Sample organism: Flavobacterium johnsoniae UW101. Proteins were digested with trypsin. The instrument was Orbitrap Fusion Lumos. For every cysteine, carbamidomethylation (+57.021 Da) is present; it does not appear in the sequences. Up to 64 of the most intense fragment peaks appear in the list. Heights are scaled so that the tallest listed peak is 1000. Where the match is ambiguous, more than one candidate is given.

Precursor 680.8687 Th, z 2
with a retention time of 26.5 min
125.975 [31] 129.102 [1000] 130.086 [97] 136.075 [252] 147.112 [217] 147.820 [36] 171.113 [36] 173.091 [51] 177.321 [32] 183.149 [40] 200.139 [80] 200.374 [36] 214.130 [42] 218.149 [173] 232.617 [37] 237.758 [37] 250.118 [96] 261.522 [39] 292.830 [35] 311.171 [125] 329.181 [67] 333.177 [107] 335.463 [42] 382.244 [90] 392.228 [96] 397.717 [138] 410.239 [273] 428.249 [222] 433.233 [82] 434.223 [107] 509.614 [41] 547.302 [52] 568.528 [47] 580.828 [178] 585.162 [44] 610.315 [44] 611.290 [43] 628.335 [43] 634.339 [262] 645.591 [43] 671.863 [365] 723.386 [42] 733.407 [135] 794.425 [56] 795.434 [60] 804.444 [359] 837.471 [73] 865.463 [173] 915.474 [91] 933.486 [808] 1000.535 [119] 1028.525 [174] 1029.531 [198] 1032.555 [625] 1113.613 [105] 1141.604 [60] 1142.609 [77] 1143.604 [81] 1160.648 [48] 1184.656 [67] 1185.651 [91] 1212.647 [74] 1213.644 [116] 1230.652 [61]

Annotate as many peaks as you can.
{"y1 +K": 147.112, "y3 +GE": 333.177, "y4 +T": 434.223, "y5 +L": 547.302, "y6 +S": 634.339, "y7 +V": 733.407, "y8 +A": 804.444, "y9 +E": 933.486, "y10 +V": 1032.555, "y11 +K": 1160.648, "y11 2+": 580.828, "b3 +EAK": 329.181, "b4 +V": 428.249, "b6 +EA": 628.335, "y1-H2O": 129.102, "y1-NH3": 130.086, "y9-H2O": 915.474, "b3-H2O": 311.171, "b4-H2O": 410.239, "b6-H2O": 610.315, "a2": 173.091, "parent-H2O 2+": 671.863, "int. AV": 171.113, "int. AK": 200.139}

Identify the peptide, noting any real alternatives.
EAKVEAVSLTGEK
How sure: 0.99

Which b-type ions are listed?
b3, b4 and b6.

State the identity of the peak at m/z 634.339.
Ion: y6. m/z: 634.339. Corresponds to the last 6 residues (SLTGEK), charge 1+.